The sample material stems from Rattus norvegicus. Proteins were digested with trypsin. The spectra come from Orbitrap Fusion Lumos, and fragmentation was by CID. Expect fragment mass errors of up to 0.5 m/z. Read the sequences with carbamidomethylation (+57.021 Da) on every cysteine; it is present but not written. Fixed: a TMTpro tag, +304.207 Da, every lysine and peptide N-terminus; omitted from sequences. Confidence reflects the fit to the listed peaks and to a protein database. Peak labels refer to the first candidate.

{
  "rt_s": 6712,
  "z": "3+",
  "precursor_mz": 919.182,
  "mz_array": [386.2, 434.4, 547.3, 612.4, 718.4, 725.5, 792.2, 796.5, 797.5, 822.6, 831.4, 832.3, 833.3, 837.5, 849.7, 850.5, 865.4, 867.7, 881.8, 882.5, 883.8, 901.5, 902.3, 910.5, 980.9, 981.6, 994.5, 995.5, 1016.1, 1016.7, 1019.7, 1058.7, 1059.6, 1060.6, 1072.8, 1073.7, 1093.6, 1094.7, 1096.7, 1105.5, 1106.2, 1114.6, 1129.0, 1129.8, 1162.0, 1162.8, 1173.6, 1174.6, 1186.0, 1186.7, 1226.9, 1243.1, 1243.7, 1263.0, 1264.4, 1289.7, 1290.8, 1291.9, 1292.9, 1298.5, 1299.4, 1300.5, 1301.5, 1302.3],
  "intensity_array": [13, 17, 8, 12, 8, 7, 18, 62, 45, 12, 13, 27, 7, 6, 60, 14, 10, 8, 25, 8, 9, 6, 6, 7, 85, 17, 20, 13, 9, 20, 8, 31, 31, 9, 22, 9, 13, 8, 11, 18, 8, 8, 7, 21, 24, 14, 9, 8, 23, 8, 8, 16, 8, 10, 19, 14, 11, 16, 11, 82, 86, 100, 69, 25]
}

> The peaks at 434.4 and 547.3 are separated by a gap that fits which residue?
Observed 112.9, residue mass 113.1, matched to leucine or isoleucine (L/I).

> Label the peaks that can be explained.
| m/z | ion |
|---|---|
| 386.2 | y3 +NPR |
| 612.4 | y5 +LI |
| 725.5 | y6 +L |
| 796.5 | y7 +A |
| 1058.7 | y9 +FD |
| 1173.6 | y10 +D |
| 832.3 | y12++ +GK |
| 881.8 | y13++ +V |
| 1019.7 | y15++ +FE |
| 1105.5 | y17++ +GN |
| 1162.0 | y18++ +I |
| 434.4 | b1 +E |
| 547.3 | b2 +I |
| 718.4 | b4 +GN |
| 865.4 | b5 +F |
| 994.5 | b6 +E |
| 1093.6 | b7 +V |
| 792.2 | b9++ +GK |
| 849.7 | b10++ +D |
| 980.9 | b12++ +FD |
| 1016.1 | b13++ +A |
| 1072.8 | b14++ +L |
| 1129.0 | b15++ +L |
| 1186.0 | b16++ +I |
| 1243.1 | b17++ +N |
| 837.5 | a5 |
| 995.5 | b6 isotope |
| 1094.7 | b7 isotope |
| 1174.6 | y10 isotope |

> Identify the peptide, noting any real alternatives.
EIGNFEVGKDFDALLINPR 99%

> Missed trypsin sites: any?
The peptide has 1, after K9.

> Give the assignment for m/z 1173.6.
It is y10 at m/z 1173.6: the last 10 residues (DFDALLINPR), charge 1+.

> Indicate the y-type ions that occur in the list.
y3, y5, y6, y7, y9, y10, y12, y13, y15, y17 and y18.

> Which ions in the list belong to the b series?
b1, b2, b4, b5, b6, b7, b9, b10, b12, b13, b14, b15, b16 and b17.